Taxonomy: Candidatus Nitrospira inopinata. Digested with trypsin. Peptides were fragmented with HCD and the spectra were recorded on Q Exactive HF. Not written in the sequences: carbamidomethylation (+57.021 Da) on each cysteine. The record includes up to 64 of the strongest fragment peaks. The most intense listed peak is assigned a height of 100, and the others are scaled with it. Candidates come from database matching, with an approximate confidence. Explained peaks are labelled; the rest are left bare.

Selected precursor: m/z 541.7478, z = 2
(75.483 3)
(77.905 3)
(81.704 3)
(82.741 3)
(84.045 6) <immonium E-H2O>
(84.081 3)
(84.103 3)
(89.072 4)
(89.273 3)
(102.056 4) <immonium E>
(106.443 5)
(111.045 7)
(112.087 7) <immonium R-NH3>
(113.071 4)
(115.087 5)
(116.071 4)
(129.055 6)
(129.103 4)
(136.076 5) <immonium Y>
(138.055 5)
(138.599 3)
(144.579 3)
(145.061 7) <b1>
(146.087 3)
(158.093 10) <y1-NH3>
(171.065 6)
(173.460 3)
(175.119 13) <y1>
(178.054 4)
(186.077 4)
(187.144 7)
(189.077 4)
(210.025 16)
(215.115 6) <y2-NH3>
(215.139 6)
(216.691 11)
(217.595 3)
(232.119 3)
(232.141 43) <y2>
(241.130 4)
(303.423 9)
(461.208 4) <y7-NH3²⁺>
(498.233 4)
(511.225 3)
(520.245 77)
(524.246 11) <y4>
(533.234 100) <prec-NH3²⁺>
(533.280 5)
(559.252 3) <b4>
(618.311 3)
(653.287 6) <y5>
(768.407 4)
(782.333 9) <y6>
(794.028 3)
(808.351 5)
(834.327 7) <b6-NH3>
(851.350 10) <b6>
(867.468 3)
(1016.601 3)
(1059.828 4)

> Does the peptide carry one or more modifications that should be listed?
Yes. The peptide carries the following: carbamylation on the N-terminus.

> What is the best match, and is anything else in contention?
[Carbamyl]-TREEYEGR (confidence 85%)

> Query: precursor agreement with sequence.
Calc. m/z 541.7467, error +2.0 ppm.